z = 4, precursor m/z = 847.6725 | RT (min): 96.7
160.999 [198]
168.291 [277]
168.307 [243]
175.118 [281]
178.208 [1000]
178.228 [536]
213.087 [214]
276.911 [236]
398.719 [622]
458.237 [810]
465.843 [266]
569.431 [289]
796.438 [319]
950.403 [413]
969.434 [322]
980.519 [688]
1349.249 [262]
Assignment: FPYESWGTPFQQLK(gg)QVVEEPSPQLPADR
Reliability: tentative
Measured neutral mass: 3386.661 Da
Identified fragments: 175.12 = y1; 398.72 = y7++; 458.24 = y4; 796.44 = y7; 950.40 = b8-H2O; 980.52 = y9

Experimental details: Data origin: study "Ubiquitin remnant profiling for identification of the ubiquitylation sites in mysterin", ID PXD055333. Taxonomy: Homo sapiens. Experimental condition: strain: HEK293T; material: cells; genotype: mysterin RING finger and ATPase mutant (H4014N/K2426A/K2775A) overexpression; extract: K-ε-GG ubiquitin remnant peptide enrichment. Cleavage enzyme: trypsin. Instrument: Orbitrap Fusion Lumos (fragmentation by HCD).